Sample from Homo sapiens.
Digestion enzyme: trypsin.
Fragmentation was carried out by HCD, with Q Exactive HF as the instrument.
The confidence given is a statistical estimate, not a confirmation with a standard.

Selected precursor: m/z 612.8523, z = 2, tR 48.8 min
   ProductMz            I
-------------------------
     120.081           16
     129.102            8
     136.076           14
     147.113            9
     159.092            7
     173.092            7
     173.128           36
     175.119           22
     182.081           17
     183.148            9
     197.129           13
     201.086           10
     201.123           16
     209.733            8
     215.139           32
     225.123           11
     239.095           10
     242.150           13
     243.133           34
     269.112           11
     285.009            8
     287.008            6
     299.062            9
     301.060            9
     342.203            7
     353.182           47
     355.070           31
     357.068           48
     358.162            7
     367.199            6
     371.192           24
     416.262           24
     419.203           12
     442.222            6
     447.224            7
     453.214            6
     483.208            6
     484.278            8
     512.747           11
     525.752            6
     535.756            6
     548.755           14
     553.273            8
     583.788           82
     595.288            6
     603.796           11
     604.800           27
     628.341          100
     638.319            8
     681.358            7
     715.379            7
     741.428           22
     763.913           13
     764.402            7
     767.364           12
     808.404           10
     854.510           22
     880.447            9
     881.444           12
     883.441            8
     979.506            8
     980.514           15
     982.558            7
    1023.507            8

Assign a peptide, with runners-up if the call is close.
1. ELQLIPDQLR, 99%

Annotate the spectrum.
ion	m/z
y1	175.12
y3	416.26
y5	628.34
y6	741.43
y7	854.51
y8	982.56
b2	243.13
b3	371.19
b4	484.28
b2-H2O	225.12
b3-H2O	353.18
a2	215.14

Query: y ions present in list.
y1, y3, y5, y6, y7 and y8.